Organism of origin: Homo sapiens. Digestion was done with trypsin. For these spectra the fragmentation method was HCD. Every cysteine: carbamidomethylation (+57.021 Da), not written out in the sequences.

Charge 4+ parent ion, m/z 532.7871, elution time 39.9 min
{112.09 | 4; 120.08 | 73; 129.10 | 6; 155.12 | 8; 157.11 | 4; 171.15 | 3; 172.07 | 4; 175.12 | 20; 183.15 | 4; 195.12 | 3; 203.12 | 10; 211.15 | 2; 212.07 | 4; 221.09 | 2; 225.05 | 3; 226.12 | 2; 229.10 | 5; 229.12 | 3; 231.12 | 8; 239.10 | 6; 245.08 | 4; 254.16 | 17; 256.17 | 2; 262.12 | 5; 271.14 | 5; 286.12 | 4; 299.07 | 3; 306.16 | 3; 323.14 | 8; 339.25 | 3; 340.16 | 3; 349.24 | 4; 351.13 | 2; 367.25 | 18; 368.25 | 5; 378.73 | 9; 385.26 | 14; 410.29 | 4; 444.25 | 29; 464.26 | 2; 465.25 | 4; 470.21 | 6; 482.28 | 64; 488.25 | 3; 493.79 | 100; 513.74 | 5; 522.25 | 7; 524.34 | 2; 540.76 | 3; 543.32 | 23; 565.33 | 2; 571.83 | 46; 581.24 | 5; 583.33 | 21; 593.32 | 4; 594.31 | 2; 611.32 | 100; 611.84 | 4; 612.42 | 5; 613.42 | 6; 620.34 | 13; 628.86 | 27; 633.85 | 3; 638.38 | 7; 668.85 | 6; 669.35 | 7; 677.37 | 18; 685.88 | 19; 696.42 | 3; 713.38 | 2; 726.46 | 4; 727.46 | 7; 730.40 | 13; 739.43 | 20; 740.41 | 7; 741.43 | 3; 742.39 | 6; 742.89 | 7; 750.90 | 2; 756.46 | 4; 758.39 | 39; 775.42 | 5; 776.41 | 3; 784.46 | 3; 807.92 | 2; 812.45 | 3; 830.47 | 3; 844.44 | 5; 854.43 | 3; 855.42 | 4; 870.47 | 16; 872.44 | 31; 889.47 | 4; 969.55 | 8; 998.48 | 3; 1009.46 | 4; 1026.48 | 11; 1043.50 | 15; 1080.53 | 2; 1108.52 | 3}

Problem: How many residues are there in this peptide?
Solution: Length: 18 residues.

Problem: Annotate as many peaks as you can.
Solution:
611.32,b5
493.79,y8++
120.08,imm(F)
482.28,b4
571.83,y10++
758.39,b6
872.44,b7
444.25,y7++
628.86,y11++
543.32,y9++
583.33,a5
175.12,y1
739.43,y6-NH3
685.88,y12++
367.25,b3
677.37,y12-NH3++
254.16,b2
870.47,y7-NH3
1043.50,b9
385.26,y3
620.34,y11-NH3++
730.40,a6
1026.48,b9-NH3
203.12,internal VM-CO
378.73,y6++
969.55,y8-NH3
231.12,internal VM
522.25,b9++
638.38,y5-NH3
513.74,b9-NH3++
229.10,internal NN
262.12,internal FN
271.14,internal NGV
844.44,a7
593.32,b5-H2O
172.07,internal NG
349.24,b3-H2O
465.25,b4-NH3
183.15,internal PL-CO
245.08,internal DE
112.09,imm(R-NH3)
286.12,internal NNG
157.11,y1-H2O
756.46,y6
339.25,a3
854.43,b7-H2O
229.12,internal LD
306.16,b5++
211.15,internal PL
750.90,y13-NH3++
464.26,b4-H2O
256.17,internal GVV
524.34,y4-NH3

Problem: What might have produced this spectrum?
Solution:
#1 RPLDEFNNGVVMTNRPLR [99%]

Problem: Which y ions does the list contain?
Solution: y1, y3, y6, y7, y8, y9, y10, y11 and y12.